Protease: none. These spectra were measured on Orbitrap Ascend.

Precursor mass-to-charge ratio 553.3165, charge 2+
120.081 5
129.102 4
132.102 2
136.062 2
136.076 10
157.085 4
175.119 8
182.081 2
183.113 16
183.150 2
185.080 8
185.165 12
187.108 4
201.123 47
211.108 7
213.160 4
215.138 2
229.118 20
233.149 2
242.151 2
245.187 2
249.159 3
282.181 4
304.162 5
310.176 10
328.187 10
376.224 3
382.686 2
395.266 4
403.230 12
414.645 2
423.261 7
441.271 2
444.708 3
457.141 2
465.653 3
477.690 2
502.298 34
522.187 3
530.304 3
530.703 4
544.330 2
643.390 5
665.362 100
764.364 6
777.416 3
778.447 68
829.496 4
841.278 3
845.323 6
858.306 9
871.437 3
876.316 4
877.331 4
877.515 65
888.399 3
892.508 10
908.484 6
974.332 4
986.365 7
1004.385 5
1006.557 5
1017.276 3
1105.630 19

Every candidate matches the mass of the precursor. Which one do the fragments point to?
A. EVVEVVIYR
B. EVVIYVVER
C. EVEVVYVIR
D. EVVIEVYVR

Answer: B
In terms of matched b and y ions, the counts are 5 for A, 10 for B, 3 for C and 7 for D.

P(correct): 99%
Ions assigned: 175.119 is y1 +R; 304.162 is y2 +E; 403.230 is y3 +V; 502.298 is y4 +V; 665.362 is y5 +Y; 778.447 is y6 +I; 877.515 is y7 +V; 229.118 is b2 +EV; 328.187 is b3 +V; 441.271 is b4 +I; 211.108 is b2-H2O; 310.176 is b3-H2O; 423.261 is b4-H2O; 201.123 is a2; 1105.630 is precursor; 185.165 is int VI-CO; 213.160 is int VI; 376.224 is int VIY; 136.076 is Imm-Y